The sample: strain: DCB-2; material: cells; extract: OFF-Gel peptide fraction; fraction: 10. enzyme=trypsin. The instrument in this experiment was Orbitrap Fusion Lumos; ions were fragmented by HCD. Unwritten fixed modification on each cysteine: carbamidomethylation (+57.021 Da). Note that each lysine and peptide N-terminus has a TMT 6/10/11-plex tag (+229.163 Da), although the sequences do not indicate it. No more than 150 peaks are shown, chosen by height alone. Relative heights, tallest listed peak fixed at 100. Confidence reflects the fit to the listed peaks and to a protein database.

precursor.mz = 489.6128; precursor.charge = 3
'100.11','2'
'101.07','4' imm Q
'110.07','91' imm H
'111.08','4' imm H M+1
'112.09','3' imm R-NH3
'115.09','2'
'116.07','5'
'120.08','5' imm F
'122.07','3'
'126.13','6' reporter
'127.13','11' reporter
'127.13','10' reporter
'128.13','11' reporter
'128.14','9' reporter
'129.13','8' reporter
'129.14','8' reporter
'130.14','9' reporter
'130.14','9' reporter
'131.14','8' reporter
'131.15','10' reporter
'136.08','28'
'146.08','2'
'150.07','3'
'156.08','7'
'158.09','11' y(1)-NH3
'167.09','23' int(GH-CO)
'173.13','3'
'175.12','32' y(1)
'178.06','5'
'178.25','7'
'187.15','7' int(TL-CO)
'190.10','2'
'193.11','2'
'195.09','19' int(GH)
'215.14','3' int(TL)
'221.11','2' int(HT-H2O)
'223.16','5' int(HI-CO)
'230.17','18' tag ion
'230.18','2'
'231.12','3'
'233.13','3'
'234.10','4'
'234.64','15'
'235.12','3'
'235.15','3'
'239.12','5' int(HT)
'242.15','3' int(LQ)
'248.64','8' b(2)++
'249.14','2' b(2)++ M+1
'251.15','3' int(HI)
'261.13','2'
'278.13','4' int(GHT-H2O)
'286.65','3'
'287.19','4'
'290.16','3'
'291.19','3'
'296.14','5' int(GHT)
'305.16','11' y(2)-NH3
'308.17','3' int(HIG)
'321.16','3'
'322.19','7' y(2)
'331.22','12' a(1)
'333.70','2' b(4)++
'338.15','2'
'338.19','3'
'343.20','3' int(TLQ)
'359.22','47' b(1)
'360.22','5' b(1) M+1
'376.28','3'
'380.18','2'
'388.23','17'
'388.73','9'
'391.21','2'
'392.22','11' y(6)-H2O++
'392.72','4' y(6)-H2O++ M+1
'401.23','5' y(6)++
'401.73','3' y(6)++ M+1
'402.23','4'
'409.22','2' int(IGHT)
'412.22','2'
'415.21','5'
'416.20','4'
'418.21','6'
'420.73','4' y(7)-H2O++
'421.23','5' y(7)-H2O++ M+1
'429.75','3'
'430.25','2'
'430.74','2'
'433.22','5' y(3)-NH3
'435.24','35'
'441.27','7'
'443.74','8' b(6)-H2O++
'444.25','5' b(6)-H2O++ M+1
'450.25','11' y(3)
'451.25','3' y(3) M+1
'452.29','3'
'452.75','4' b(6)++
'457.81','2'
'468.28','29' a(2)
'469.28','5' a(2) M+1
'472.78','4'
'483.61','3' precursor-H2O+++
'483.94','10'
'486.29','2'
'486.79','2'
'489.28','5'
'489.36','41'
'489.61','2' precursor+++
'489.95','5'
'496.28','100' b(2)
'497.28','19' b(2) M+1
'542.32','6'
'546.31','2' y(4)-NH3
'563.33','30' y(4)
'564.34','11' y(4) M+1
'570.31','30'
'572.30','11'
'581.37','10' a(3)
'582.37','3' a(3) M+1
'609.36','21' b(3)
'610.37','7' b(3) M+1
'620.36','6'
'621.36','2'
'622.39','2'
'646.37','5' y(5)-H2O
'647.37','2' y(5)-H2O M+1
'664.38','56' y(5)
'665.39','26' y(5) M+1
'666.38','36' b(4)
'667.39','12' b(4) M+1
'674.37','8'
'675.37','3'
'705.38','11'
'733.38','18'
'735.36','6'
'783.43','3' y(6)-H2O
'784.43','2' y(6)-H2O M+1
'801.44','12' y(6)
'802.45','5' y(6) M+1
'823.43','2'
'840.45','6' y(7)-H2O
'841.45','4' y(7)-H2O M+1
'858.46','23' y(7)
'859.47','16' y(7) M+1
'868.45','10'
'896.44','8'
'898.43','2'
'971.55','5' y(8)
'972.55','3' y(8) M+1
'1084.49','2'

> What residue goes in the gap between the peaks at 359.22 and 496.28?
A difference of 137.06 is observed; it matches histidine (H), residue mass 137.06.

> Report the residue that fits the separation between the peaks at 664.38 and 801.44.
Gap of 137.06 observed, consistent with residue mass 137.06 for histidine (H).

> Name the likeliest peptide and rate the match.
EHIGHTLQFR
Reliability: almost certain, 99%

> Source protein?
YcdC (Dhaf_1808, B8FQG2), residues 169 to 178.

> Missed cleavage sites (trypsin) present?
None.